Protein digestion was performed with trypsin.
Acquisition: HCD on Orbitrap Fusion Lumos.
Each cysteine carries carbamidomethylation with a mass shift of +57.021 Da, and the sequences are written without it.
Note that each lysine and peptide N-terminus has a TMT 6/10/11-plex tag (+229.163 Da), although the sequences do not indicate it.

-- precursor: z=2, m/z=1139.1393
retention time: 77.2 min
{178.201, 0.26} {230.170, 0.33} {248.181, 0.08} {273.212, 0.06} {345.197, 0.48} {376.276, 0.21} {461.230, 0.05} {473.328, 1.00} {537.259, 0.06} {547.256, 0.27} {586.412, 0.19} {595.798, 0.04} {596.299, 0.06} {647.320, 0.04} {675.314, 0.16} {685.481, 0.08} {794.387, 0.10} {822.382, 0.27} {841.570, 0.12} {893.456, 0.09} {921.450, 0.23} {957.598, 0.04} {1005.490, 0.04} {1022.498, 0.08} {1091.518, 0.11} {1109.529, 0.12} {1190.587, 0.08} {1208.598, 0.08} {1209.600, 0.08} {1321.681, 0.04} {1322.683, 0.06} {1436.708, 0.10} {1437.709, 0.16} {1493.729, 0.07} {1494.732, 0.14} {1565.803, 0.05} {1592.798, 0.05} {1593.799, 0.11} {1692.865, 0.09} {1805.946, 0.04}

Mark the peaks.
y1 +K = 376.276, y2 +P = 473.328, y3 +L = 586.412, y4 +V = 685.481, y6 +GV = 841.570, b1 +N(+0.98) = 345.197, b3 +SD = 547.256, b4 +Q = 675.314, b5 +F = 822.382, b6 +V = 921.450, b7 +T = 1022.498, b8 +S = 1109.529, b9 +V = 1208.598, b10 +L = 1321.681, b11 +D = 1436.708, b12 +G = 1493.729, b13 +V = 1592.798, b8-H2O = 1091.518, b9-H2O = 1190.587, a4 = 647.320, a5 = 794.387, a6 = 893.456, intact tag = 230.170, b9 13C = 1209.600, b11 13C = 1437.709

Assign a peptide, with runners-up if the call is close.
- N(+0.98)SDQFVTSVLDGVVLPK - 99%

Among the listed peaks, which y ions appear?
y1, y2, y3, y4 and y6.

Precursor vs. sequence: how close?
The m/z should be 1139.1408 in theory, so the error is -1.3 ppm.

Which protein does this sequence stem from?
Carboxylesterase 1F (Ces1f, Q91WU0), residues 313 to 329.